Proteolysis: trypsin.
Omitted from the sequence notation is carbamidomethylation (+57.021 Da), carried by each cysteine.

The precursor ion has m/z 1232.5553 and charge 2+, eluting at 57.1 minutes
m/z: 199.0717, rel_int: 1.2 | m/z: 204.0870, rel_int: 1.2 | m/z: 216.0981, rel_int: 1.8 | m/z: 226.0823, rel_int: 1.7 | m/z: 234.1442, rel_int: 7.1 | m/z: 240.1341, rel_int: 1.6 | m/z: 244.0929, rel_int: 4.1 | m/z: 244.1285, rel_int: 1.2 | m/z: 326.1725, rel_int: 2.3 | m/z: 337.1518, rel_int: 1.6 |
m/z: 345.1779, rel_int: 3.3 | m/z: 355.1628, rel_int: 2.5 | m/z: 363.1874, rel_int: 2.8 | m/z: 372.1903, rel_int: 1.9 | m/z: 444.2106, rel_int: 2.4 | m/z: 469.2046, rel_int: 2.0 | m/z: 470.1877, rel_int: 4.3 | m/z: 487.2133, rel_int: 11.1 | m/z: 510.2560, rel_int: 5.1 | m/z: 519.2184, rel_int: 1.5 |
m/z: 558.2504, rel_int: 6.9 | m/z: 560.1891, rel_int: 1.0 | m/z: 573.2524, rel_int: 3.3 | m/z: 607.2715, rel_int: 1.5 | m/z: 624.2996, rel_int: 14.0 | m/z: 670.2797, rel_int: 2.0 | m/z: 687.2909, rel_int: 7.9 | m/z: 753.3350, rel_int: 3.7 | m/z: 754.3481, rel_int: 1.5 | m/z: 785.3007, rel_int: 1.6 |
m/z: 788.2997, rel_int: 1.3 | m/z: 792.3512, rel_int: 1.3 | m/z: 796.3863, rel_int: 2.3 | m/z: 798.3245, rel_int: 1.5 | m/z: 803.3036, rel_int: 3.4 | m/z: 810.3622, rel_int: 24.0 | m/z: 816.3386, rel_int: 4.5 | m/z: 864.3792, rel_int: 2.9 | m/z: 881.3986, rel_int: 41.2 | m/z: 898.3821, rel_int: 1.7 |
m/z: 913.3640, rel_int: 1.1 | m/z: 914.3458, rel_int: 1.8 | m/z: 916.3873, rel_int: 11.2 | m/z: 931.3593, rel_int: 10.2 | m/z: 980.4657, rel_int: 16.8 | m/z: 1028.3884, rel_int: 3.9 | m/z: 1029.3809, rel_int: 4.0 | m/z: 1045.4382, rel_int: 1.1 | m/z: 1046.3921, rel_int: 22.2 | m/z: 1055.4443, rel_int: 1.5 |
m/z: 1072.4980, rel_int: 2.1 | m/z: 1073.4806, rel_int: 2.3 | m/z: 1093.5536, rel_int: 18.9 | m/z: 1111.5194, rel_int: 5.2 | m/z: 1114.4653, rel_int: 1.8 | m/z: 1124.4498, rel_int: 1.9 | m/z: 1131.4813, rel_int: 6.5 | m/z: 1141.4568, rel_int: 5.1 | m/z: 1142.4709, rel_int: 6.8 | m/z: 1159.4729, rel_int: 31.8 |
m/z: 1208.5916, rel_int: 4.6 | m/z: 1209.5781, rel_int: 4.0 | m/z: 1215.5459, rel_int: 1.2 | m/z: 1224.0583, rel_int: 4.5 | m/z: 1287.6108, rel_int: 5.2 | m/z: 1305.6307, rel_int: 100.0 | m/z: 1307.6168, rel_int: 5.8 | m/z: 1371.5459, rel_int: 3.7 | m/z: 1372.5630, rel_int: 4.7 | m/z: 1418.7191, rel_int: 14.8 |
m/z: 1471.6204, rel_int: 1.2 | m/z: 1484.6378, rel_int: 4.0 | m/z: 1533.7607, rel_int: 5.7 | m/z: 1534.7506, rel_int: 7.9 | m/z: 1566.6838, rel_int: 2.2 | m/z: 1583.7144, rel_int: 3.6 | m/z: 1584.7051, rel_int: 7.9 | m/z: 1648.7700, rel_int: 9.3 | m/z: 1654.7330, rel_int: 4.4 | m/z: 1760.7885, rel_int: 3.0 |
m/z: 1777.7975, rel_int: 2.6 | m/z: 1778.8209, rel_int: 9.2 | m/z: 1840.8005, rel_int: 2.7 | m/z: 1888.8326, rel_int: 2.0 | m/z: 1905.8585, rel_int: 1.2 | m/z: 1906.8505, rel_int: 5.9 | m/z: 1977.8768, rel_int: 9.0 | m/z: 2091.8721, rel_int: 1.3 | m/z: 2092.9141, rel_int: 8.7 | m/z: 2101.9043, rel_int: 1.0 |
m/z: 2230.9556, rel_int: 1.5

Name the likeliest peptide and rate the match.
- NEKDAEEDDIPDLVAGENFESK 99%

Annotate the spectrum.
216.0981 a2, 226.0823 b2-H2O, 234.1442 y2, 244.0929 b2, 244.1285 internal-KD, 326.1725 internal-DIP, 345.1779 y3-H2O, 355.1628 b3-NH3, 363.1874 y3, 372.1903 b3, 444.2106 internal-EKDA, 469.2046 b4-H2O, 470.1877 b4-NH3, 487.2133 b4, 510.2560 y4, 558.2504 b5, 607.2715 y5-NH3, 624.2996 y5, 687.2909 b6, 753.3350 y6, 792.3512 b14++, 798.3245 b7-H2O, 810.3622 y7, 816.3386 b7, 864.3792 y8-NH3, 881.3986 y8, 913.3640 b8-H2O, 914.3458 b8-NH3, 931.3593 b8, 980.4657 y9, 1028.3884 b9-H2O, 1029.3809 b9-NH3, 1046.3921 b9, 1093.5536 y10, 1131.4813 a10, 1141.4568 b10-H2O, 1159.4729 b10, 1208.5916 y11, 1224.0583 p-NH3++, 1287.6108 y12-H2O, 1305.6307 y12, 1371.5459 b12, 1418.7191 y13, 1484.6378 b13, 1533.7607 y14, 1566.6838 b14-NH3, 1583.7144 b14, 1648.7700 y15, 1654.7330 b15, 1760.7885 y16-NH3, 1777.7975 y16, 1840.8005 b17, 1888.8326 y17-H2O, 1906.8505 y17, 1977.8768 y18, 2092.9141 y19, 2101.9043 b19, 2230.9556 b20

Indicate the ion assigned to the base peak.
You are looking at y12 at m/z 1305.6307, which corresponds to the last 12 residues (PDLVAGENFESK), charge 1+.